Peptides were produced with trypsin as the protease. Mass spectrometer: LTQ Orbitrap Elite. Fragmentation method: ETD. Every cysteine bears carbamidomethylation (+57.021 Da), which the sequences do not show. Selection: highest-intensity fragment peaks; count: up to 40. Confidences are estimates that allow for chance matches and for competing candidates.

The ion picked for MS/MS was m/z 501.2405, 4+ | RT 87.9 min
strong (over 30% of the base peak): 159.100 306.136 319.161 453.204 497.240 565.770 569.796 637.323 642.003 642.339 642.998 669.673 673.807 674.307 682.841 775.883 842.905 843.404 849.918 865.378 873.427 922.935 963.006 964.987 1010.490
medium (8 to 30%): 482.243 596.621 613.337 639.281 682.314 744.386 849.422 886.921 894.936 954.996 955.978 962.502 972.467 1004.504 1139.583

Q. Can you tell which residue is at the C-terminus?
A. R, that is, arginine.

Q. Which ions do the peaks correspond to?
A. 569.796 c(10)^2, 865.378 z(6), 775.883 c(13)^2, 159.100 z(1), 922.935 c(15)^2, 843.404 z(13)^2 iso1, 453.204 z(3), 565.770 z(8)^2, 873.427 c(8), 1010.490 c(9), 319.161 c(3), 497.240 z(7)^2, 842.905 z(13)^2, 849.918 c(14)^2 iso1, 674.307 z(10)^2 iso1, 306.136 z(2), 682.841 c(12)^2, 673.807 z(10)^2, 639.281 z(4), 849.422 c(14)^2, 744.386 c(7)

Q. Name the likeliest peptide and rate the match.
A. DVSLPQSEHKEPWFM[+15.9949]R
How sure: confident, 99%

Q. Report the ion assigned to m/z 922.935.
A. Ion: c(15)^2. m/z: 922.935. Corresponds to the first 15 residues (DVSLPQSEHKEPWFM), charge 2+.

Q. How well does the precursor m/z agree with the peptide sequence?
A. The computed m/z is 501.2426; the error is therefore -4.3 ppm.

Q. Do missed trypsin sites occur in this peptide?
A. 1, namely after K10.

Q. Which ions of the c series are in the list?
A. c3, c7, c8, c9, c10, c12, c13, c14 and c15.